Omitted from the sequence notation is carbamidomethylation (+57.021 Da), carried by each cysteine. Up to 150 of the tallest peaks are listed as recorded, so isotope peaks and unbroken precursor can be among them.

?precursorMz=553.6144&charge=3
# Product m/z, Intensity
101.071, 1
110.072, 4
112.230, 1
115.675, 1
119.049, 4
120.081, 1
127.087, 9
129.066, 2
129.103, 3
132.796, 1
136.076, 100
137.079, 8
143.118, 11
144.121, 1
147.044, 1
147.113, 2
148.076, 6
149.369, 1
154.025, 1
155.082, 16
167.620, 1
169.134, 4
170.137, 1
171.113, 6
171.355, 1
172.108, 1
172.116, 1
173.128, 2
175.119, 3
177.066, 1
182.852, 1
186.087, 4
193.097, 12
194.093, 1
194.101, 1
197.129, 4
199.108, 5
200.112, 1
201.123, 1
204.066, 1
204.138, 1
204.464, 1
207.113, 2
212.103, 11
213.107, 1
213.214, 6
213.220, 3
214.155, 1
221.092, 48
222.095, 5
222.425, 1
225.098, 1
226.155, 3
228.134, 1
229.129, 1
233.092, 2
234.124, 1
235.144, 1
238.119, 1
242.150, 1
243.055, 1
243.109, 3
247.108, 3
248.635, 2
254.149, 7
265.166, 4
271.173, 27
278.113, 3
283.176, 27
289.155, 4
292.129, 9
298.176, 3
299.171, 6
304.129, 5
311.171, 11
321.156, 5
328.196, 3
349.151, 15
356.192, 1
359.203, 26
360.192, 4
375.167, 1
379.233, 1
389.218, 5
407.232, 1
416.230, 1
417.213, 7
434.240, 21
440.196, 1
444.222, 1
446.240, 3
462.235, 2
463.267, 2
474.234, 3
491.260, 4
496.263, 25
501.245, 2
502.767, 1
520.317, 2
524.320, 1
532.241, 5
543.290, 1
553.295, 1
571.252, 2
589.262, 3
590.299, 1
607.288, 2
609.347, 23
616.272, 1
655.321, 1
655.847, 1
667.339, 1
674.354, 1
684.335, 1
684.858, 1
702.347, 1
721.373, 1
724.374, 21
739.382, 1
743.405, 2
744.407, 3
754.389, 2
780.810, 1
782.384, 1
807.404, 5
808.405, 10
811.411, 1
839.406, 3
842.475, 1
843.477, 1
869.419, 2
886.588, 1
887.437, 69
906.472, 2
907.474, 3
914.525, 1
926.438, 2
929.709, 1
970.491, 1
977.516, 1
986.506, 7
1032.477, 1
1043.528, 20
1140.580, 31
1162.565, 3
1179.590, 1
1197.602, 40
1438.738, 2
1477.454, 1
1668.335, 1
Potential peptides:
- YGAGIGPGVYDIHSPR: confident
PTMs: none; Theoretical neutral mass: 1657.8213 Da; Precursor mass error: +0.1 ppm; Intensity explained: 73%; Bond coverage: 13 of 15; Precursor neutral mass: 1657.821 Da; Order not shown by the fragments: Y1-G2, S14-P15
Peak assignments:
m/z 101.071: int. GA-CO
m/z 110.072: immonium H
m/z 127.087: int. GP-CO
m/z 129.066: int. GA
m/z 136.076: immonium Y
m/z 137.079: immonium Y iso1
m/z 143.118: int. GI-CO
m/z 144.121: int. GI-CO iso1
m/z 155.082: int. GP
m/z 171.113: int. GI
m/z 172.116: int. GI iso1
m/z 175.119: y_1
m/z 186.087: int. GAG
m/z 193.097: a_2
m/z 194.101: a_2 iso1
m/z 212.103: int. GPG
m/z 213.107: int. GPG iso1
m/z 221.092: b_2
m/z 222.095: b_2 iso1
m/z 225.098: int. HS
m/z 228.134: int. GIG
m/z 242.150: int. AGI
m/z 248.635: y_4^2+
m/z 254.149: int. PGV
m/z 292.129: b_3
m/z 299.171: int. GAGI
m/z 311.171: int. GPGV
m/z 321.156: a_4
m/z 349.151: b_4
m/z 359.203: y_3
m/z 417.213: int. PGVY
m/z 434.240: a_5
m/z 444.222: y_7^2+
m/z 462.235: b_5
m/z 496.263: y_4
m/z 501.245: b_6-H2O
m/z 532.241: int. PGVYD
m/z 590.299: y_11-H2O^2+
m/z 609.347: y_5
m/z 655.321: b_8-H2O
m/z 655.847: y_12^2+
m/z 724.374: y_6
m/z 739.382: y_15-H2O^2+
m/z 754.389: b_9-H2O
m/z 869.419: y_7-H2O
m/z 887.437: y_7
m/z 986.506: y_8
m/z 1032.477: b_11-H2O
m/z 1043.528: y_9
m/z 1140.580: y_10
m/z 1179.590: y_11-H2O
m/z 1197.602: y_11
m/z 1438.738: y_14

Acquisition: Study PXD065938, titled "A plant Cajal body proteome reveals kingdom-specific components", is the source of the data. organism=Nicotiana benthamiana. Conditions of this sample: material: leaf; extract: streptavidin-enriched biotinylated proteins; treatment: biotin labelling; method: Q Exactive HF, top7; pooled peak list. Protease used: trypsin. Peaks come from MaxQuant's processed lists, in which most multiply charged fragments are given as 1+.